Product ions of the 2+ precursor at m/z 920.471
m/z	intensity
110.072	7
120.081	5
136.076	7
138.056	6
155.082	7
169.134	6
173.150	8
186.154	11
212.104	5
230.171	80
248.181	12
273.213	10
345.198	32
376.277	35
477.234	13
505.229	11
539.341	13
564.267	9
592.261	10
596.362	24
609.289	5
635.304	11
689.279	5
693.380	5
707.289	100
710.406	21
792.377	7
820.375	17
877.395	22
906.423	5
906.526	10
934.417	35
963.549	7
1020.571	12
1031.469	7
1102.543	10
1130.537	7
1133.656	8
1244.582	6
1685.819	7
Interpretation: [TMT6plex]-N[Deamidated]C[Carbamidomethyl]SDLGGPVNGYK[TMT6plex] (0.99)
Modifications: a TMT 6/10/11-plex tag on the N-terminus, deamidation on N1, carbamidomethylation on C2 and a TMT 6/10/11-plex tag on K13
Molecular formula: C73[13C]8H128N18[15N]2O26S
Theoretical neutral mass: 1838.9238 Da
Explained intensity: 86%
Cleavages seen: 12 of 12
Species: Mus musculus
Neutral mass: 1838.927 Da
Stretches of unproven order: none
Annotation: {"376.277": "y1", "539.341": "y2", "596.362": "y3", "710.406": "y4", "906.526": "y6", "963.549": "y7", "1020.571": "y8", "1133.656": "y9", "345.198": "b1", "505.229": "b2", "592.261": "b3", "707.289": "b4", "820.375": "b5", "877.395": "b6", "934.417": "b7", "1031.469": "b8", "1130.537": "b9", "1244.582": "b10", "693.380": "y4-NH3", "689.279": "b4-H2O", "477.234": "a2", "564.267": "a3", "792.377": "a5", "906.423": "a7", "1102.543": "a9", "155.082": "GP internal", "212.104": "GGP internal", "136.076": "Imm-Y", "230.171": "tag ion"}

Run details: The sample material stems from Mus musculus. The sample: strain: C57BL/6J; material: pancreatic islets.